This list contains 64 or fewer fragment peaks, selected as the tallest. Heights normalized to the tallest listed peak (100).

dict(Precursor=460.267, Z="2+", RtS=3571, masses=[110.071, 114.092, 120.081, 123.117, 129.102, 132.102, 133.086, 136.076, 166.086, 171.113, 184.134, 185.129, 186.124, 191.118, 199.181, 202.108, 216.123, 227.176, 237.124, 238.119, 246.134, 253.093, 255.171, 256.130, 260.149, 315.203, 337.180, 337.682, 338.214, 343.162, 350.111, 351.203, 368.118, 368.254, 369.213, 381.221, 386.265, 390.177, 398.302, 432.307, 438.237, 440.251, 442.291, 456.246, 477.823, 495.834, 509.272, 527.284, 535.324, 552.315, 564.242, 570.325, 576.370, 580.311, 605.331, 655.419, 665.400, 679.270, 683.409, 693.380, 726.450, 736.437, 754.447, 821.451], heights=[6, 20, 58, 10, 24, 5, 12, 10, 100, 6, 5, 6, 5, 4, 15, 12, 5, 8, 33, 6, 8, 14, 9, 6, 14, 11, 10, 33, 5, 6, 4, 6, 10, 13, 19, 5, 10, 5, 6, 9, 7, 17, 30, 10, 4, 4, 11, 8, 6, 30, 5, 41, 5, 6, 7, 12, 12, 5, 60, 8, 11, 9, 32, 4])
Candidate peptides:
1. KVSPGTLAF (almost certain, 99%)
PTMs: none | Backbone bonds with an ion: 4 of 8 | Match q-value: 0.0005 | Protein: Sodium/calcium exchanger 1 (SLC8A1, P32418) | Location: 901-909 | Measured neutral mass: 918.519 Da | Residues whose order the peaks leave open: K1-S3, P4-T6
Labelled peaks: 120.081: imm. F | 166.086: y1 | 185.129: internal-LA | 237.124: y2 | 238.119: internal-PGT-H2O | 256.130: internal-PGT | 315.203: b3 | 343.162: internal-SPGT | 369.213: b8-NH3²⁺ | 440.251: internal-PGTLA | 552.315: b6-H2O | 570.325: b6 | 605.331: y6 | 665.400: b7-H2O | 683.409: b7 | 726.450: a8 | 736.437: b8-H2O | 754.447: b8

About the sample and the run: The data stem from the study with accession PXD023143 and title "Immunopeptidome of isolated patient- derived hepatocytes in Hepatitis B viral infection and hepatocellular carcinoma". The sample was sourced from Homo sapiens. The spectra come from peptides that were not subjected to protease digestion. Fragmentation: HCD; instrument: Orbitrap Fusion Lumos.